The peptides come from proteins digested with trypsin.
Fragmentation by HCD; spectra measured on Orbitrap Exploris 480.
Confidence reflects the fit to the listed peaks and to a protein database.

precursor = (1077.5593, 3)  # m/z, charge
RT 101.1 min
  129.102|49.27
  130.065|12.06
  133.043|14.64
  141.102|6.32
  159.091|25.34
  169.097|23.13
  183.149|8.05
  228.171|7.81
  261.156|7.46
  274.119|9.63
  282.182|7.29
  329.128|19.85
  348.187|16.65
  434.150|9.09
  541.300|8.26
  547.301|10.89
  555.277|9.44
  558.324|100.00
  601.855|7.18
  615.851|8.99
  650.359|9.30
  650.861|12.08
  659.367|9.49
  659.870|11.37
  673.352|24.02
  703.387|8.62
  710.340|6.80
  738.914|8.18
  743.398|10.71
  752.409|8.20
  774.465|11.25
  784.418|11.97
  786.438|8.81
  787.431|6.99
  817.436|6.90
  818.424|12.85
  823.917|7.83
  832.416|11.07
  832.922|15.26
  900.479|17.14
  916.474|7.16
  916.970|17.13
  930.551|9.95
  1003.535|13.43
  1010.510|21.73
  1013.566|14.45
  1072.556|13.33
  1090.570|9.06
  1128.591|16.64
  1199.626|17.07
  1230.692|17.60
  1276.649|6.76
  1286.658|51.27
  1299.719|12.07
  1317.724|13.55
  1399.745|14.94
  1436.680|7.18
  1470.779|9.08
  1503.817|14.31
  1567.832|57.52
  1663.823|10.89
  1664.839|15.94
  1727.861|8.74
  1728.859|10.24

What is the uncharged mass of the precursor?
With 1.00728 as the proton mass, (m/z − 1.00728) × 3 = 3229.656 Da.

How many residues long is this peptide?
It has 31 residues.

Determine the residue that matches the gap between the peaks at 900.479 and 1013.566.
The match is leucine or isoleucine (L/I): gap 113.087, residue mass 113.084.

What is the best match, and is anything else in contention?
KVPGAHAIGVNSVSWC[Carbamidomethyl]PAISADLNLDPLSNK
Confidence in the match: secure

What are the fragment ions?
261.156 (y2) | 348.187 (y3) | 558.324 (y5) | 673.352 (y6) | 786.438 (y7) | 900.479 (y8) | 1013.566 (y9) | 1128.591 (y10) | 1199.626 (y11) | 1286.658 (y12) | 1399.745 (y13) | 1470.779 (y14) | 1567.832 (y15) | 784.418 (y15++) | 1727.861 (y16) | 228.171 (b2) | 774.465 (b8) | 930.551 (b10) | 1230.692 (b13) | 615.851 (b13++) | 1317.724 (b14) | 659.367 (b14++) | 1503.817 (b15) | 752.409 (b15++) | 1663.823 (b16) | 832.416 (b16++) | 916.474 (b18++) | 129.102 (y1-H2O) | 541.300 (y5-NH3) | 1276.649 (y24-H2O++) | 1299.719 (b14-H2O) | 650.359 (b14-H2O++) | 650.861 (b14-NH3++) | 743.398 (b15-H2O++) | 823.917 (b16-NH3++) | 141.102 (int(PA-CO)) | 169.097 (int(PA)) | 274.119 (int(SW)) | 282.182 (int(PAI)) | 329.128 (int(C[Carbamidomethyl]PA)) | 434.150 (int(SWC[Carbamidomethyl])) | 547.301 (int(PGAHAI)) | 555.277 (int(PAISAD)) | 133.043 (imm(C(cam))) | 159.091 (imm(W)) | 659.870 (b14++ 13C) | 832.922 (b16++ 13C) | 1664.839 (b16 13C) | 1728.859 (y16 13C)

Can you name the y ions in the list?
y2, y3, y5, y6, y7, y8, y9, y10, y11, y12, y13, y14, y15 and y16.

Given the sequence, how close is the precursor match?
Error +0.2 ppm vs. calculated m/z 1077.5591.

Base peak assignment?
Ion: y5. m/z: 558.324. Corresponds to the last 5 residues (PLSNK), charge 1+.

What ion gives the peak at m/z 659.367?
The identity of the m/z 659.367 peak is b14++: the first 14 residues (KVPGAHAIGVNSVS), charge 2+.